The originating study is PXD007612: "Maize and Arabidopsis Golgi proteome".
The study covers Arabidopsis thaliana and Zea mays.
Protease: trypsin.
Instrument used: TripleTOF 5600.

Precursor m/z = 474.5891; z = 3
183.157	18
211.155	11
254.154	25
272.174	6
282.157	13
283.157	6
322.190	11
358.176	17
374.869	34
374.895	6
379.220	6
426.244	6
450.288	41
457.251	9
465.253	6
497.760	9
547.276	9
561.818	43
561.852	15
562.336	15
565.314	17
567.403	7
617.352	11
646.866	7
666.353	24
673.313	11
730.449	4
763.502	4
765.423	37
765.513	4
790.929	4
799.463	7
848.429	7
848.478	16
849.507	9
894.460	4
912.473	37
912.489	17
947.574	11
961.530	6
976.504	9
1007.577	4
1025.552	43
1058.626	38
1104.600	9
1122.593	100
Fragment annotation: y3 +FRK (450.288), y4 +D (565.314), y4++ (283.157), y5 +T (666.353), y6 +V (765.423), y7 +M[+15.9949] (912.473), y8 +L (1025.552), y9 +P (1122.593), y9++ (561.818), y9+++ (374.869), y11++ +GL (646.866), y7-CH4SO (848.478), y7-H2O (894.460), y8-H2O (1007.577), y9-H2O (1104.600), b3-H2O (282.157), int. PLM[+15.9949]V (457.251)
Best candidate: EGLPLM[+15.9949]VTDFRK, 99%
PTMs: oxidation on M6
Molecular formula: C63H104N16O19S
Precursor mass error: +4.9 ppm
Cleavages seen: 8 of 11
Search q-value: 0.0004
Measured neutral mass: 1420.745 Da